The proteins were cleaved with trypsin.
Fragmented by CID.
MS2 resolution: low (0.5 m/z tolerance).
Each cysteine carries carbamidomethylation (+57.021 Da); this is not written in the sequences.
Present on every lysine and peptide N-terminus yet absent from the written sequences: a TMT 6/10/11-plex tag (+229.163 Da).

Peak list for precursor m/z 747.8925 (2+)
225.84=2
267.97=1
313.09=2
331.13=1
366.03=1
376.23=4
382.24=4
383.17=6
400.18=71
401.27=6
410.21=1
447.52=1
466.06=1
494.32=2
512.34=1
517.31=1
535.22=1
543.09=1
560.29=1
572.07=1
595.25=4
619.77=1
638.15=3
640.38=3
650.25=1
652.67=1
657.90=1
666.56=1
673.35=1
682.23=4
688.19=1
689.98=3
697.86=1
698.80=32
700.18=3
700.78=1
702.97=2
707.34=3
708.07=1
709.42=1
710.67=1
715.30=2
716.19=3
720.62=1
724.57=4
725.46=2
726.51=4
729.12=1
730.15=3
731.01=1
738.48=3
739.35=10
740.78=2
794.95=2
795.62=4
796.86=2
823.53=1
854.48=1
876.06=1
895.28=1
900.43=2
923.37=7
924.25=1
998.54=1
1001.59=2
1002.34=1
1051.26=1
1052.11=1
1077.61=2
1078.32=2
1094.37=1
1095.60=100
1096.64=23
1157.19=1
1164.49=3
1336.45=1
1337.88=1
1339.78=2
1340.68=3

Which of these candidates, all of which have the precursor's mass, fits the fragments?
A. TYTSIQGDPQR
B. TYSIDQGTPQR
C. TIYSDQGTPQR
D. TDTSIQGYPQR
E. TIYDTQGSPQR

It is A, TYTSIQGDPQR. The matched b and y ions number 13 for A, 7 for B, 6 for C, 4 for D and 6 for E.

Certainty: confident, 99%
Ion assignments:
y3: 400.18
y6: 700.18
y8: 900.43
y9: 1001.59
y10: 1164.49
b2: 494.32
b3: 595.25
b6: 923.37
b8: 1095.60
y3-H2O: 382.24
y3-NH3: 383.17
y3 iso1: 401.27
b6 iso1: 924.25
b8 iso1: 1096.64